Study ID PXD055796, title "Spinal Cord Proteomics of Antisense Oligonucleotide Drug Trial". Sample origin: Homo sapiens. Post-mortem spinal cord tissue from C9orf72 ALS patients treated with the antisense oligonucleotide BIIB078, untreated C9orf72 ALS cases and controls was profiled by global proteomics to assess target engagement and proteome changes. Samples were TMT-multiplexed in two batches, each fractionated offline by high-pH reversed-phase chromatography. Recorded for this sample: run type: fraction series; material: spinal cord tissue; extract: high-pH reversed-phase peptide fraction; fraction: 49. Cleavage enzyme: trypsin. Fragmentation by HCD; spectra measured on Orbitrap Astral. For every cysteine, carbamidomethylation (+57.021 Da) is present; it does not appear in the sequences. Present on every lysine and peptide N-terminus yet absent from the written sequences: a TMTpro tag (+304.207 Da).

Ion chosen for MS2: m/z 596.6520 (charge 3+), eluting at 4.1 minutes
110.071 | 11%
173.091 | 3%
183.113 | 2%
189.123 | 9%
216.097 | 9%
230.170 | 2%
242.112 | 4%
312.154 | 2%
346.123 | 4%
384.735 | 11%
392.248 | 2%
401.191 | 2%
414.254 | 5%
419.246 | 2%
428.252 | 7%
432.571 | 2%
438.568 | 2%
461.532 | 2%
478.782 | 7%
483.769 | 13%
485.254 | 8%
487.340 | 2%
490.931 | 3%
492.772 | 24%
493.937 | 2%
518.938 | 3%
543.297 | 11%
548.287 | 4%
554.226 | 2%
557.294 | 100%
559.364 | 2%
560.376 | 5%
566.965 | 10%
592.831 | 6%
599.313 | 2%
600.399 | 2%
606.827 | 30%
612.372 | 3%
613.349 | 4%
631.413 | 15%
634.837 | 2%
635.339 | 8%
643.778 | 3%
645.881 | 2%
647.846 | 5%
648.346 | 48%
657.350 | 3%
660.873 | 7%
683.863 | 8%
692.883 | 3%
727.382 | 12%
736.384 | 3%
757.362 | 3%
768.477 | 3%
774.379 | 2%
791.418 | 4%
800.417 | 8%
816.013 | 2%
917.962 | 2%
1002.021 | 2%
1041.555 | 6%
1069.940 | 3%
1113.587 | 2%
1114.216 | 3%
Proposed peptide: AALAHSEEVTASQVA [99%]
Molecular formula: C70[13C]7H127N19[15N]2O27; Precursor error: -2.5 ppm; Share of listed intensity explained: 70%; Cleavages seen: 11 of 14; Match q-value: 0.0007; Protein: Plectin (PLEC, Q15149); Protein positions: 2744-2758
Explained peaks: b8++ = 557.294, b10-H2O++ = 648.346, b9++ = 606.827, b7++ = 492.772, b4 = 631.413, b7-H2O++ = 483.769, b12-H2O++ = 727.382, b5++ = 384.735, imm. H = 110.071, y2 = 189.123, internal SQ = 216.097, b11-H2O++ = 683.863, b13++ = 800.417, b6++ = 428.252, b3 = 560.376, internal SEE = 346.123, b13-H2O++ = 791.418, b8-H2O++ = 548.287, b5 = 768.477, b10++ = 657.350, b11++ = 692.883, internal TA = 173.091, b12++ = 736.384, b6-H2O++ = 419.246, b8 = 1113.587